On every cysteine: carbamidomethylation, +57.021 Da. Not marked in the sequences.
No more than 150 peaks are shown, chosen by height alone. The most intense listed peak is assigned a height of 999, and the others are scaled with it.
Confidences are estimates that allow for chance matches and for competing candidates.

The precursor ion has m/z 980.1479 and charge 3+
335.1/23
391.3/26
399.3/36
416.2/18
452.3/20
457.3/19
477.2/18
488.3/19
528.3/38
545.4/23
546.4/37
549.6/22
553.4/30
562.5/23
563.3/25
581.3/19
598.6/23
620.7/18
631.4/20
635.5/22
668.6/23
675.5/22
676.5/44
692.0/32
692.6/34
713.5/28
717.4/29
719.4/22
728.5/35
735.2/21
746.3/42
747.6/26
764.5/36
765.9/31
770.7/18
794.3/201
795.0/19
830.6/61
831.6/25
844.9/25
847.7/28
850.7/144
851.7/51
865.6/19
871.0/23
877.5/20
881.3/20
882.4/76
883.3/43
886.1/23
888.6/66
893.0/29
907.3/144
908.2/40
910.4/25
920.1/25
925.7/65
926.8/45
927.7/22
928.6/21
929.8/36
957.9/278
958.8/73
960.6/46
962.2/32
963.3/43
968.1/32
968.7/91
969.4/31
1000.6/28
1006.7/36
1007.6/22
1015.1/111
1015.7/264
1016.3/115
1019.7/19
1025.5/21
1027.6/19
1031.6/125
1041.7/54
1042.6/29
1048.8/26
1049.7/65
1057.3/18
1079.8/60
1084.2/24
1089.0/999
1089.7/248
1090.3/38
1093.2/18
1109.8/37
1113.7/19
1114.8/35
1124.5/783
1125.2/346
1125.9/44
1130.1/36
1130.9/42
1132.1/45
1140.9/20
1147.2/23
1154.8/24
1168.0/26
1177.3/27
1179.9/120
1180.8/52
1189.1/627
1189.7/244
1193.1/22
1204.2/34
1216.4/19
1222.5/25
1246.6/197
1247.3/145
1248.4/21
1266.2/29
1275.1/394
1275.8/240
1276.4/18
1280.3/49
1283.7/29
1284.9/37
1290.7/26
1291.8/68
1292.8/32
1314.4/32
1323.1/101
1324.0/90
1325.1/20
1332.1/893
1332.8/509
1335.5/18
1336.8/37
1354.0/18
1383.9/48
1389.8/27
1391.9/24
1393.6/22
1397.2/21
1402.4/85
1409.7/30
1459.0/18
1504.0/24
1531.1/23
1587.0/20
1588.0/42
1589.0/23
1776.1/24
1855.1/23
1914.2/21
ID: FENGDEAFDTLLGFVELDHIYSSALK(+8.01) (99%)
Modified residues: a heavy SILAC label on K26 | Elemental formula: C128[13C]6H196N28[15N]2O44 | Calculated monoisotopic mass: 2937.4164 Da | Intensity explained: 47% | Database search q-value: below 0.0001 | Protein match: Uncharacterized protein (NWMN_2405, A0A0H3KAI5) | Location: 25-50 | Order not fixed by the main ion series: F1-E2, F14-V15, E16-L17, D18-I20, Y21-K26
Peak identities: 563.3 b5; 794.3 y14^2; 850.7 y15^2; 907.3 y16^2; 910.4 b8; 957.9 y17^2; 1015.1 y18^2; 1025.5 b9; 1041.7 y9; 1042.6 y9 iso1; 1089.0 y19^2; 1124.5 y20^2; 1132.1 b20^2; 1179.9 y21-H2O^2; 1189.1 y21^2; 1246.6 y22^2; 1275.1 y23^2; 1283.7 y11; 1323.1 y24-NH3^2 or y24-H2O^2; 1332.1 y24^2; 1409.7 b13; 1914.2 y17

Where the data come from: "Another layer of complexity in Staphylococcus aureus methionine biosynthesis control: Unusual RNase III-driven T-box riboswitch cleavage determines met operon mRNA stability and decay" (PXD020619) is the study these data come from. The sample was prepared from Staphylococcus aureus subsp. aureus str. Newman. Digestion was done with trypsin. The fragmentation method was CID. Fragment m/z values are accurate only to about 0.5.